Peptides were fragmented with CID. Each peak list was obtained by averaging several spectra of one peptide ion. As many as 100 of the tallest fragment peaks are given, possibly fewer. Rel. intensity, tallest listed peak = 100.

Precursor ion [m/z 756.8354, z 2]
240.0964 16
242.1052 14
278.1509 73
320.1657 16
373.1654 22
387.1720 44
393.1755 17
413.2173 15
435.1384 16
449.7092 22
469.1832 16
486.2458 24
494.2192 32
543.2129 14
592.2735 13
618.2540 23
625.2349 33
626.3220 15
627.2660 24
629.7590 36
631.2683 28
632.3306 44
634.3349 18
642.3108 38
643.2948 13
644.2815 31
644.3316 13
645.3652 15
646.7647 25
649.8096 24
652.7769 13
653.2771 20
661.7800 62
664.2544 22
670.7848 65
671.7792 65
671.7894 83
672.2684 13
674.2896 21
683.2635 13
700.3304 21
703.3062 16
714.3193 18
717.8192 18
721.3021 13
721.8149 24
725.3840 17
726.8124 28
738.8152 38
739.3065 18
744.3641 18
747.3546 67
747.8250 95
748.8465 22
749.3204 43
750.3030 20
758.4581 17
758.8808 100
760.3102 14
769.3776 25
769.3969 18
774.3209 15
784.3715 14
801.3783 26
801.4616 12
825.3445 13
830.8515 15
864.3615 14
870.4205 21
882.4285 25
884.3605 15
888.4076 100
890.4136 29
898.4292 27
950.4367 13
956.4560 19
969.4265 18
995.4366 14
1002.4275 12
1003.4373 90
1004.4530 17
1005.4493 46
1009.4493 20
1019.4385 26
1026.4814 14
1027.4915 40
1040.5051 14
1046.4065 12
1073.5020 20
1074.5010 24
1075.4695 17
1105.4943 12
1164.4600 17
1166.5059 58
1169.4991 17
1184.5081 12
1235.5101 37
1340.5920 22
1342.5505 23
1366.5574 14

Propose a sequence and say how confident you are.
ATSSYDSGLHTDMK (firm)

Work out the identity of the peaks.
b(3)-H2O 242.1052, y(2) 278.1509, internal-DSGL 373.1654, y(3) 393.1755, y(4) 494.2192, b(12)^2 618.2540, b(6) 625.2349, y(11)^2 627.2660, y(5) 631.2683, y(12)-H2O^2 661.7800, y(12)^2 670.7848, y(13)^2 721.3021, y(6) 744.3641, p-H2O^2 747.8250, y(7)-NH3 784.3715, y(7) 801.3783, b(9)-H2O 864.3615, y(8)-H2O 870.4205, y(8) 888.4076, y(9) 1003.4373, y(9) iso1 1004.4530, b(10) 1019.4385, y(10) 1166.5059, b(12) 1235.5101, y(12) 1340.5920, b(13) 1366.5574